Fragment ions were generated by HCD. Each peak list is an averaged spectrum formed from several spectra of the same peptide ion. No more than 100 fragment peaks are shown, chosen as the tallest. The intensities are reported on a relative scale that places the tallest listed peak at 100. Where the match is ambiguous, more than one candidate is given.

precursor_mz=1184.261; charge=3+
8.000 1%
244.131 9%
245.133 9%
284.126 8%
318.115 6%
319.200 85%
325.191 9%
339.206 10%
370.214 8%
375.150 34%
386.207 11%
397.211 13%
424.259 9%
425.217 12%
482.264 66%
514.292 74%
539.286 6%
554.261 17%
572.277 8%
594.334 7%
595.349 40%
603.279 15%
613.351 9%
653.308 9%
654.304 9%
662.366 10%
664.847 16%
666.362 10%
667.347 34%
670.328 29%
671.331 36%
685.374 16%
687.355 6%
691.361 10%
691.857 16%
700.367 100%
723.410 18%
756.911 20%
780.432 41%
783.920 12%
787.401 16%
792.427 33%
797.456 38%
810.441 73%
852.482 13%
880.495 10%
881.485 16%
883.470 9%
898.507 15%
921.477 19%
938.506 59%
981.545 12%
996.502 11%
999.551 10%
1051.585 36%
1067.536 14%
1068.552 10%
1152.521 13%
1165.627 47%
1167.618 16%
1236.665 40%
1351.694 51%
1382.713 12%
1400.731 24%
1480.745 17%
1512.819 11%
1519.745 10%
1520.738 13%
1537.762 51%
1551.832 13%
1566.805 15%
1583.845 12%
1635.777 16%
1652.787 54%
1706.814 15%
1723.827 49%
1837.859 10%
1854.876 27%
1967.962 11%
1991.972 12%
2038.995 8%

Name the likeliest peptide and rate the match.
{"LANSGQLLTTSQNALALMADGEDANLQSQLYTAK": 0.99}

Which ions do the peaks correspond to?
  245.13 internal-LM
  318.12 internal-MAD
  319.20 y(3)
  370.21 internal-NALA
  386.21 b(4)
  397.21 y(7)-NH3 2+
  425.22 b(5)-H2O
  482.26 y(4)
  554.26 b(6)-NH3
  595.35 y(5)
  666.36 b(7)-H2O
  667.35 b(7)-NH3
  723.41 y(6)
  780.43 b(8)-NH3
  792.43 y(7)-H2O
  797.46 b(8)
  810.44 y(7)
  880.50 b(9)-H2O
  881.49 b(9)-NH3
  898.51 b(9)
  921.48 y(8)-NH3
  938.51 y(8)
  981.55 b(10)-H2O
  999.55 b(10)
  1051.59 y(9)
  1067.54 y(20)-H2O 2+
  1165.63 y(10)
  1236.67 y(11)
  1351.69 y(12)
  1382.71 b(14)-NH3
  1480.75 y(13)
  1512.82 b(15)
  1519.75 y(14)-H2O
  1520.74 y(14)-NH3
  1537.76 y(14)
  1583.85 b(16)
  1635.78 y(15)-NH3
  1652.79 y(15)
  1706.81 y(16)-NH3
  1723.83 y(16)
  1837.86 y(17)-NH3
  1854.88 y(17)
  1967.96 y(18)
  2039.00 y(19)

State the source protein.
DNA repair protein RecN (recN, P05824), residues 217 to 250.

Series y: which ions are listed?
y3, y4, y5, y6, y7, y8, y9, y10, y11, y12, y13, y14, y15, y16, y17, y18 and y19.